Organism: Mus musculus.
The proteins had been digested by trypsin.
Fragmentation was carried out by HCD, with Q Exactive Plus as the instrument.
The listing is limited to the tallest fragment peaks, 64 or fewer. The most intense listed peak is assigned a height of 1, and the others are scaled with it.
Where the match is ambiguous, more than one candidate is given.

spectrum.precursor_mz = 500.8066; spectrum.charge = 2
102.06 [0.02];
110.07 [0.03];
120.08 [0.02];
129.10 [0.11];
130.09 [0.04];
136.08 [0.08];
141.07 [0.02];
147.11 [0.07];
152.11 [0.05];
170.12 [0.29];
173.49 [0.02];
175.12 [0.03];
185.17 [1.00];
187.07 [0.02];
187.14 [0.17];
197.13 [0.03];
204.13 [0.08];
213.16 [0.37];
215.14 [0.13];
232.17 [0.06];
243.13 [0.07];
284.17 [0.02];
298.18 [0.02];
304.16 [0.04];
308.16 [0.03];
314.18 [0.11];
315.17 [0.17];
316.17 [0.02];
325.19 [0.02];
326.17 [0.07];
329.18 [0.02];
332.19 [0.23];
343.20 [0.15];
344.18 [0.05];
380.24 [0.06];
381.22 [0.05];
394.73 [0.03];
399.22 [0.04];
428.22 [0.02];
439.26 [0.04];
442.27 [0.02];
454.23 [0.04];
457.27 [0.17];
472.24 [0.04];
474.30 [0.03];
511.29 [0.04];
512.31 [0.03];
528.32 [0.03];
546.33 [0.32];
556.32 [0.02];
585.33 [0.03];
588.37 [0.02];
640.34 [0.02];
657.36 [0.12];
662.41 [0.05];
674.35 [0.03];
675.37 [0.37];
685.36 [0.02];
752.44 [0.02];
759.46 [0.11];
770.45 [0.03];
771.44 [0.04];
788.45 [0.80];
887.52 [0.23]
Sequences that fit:
1. IVIEK[hydroxyisobutyryl]QGK (highly likely, 90%)
PTMs: hydroxyisobutyrylation on K5; Elemental formula: C45H81N11O14; Calculated mass: 999.5964 Da; Precursor mass error: +2.2 ppm; Bond coverage: 7 of 7; Source protein: AP-2 complex subunit mu (Ap2m1, P84091); Neutral mass: 999.599 Da; Order taken from the database: none
Matched peaks: 102.06 is Imm-E; 129.10 is y1-H2O; 130.09 is y1-NH3; 147.11 is y1; 185.17 is a2; 204.13 is y2; 213.16 is b2; 215.14 is int IE-CO; 243.13 is int IE; 314.18 is y3-H2O; 315.17 is y3-NH3; 326.17 is int EK[hydroxyisobutyryl]-H2O; 329.18 is y5-H2O 2+; 332.19 is y3; 343.20 is int K[hydroxyisobutyryl]Q; 344.18 is int EK[hydroxyisobutyryl]; 394.73 is y6 2+; 439.26 is int IEK[hydroxyisobutyryl]-H2O; 454.23 is int EK[hydroxyisobutyryl]Q-H2O; 457.27 is int IEK[hydroxyisobutyryl]; 472.24 is int EK[hydroxyisobutyryl]Q; 546.33 is y4; 657.36 is y5-H2O; 675.37 is y5; 770.45 is y6-H2O; 788.45 is y6; 887.52 is y7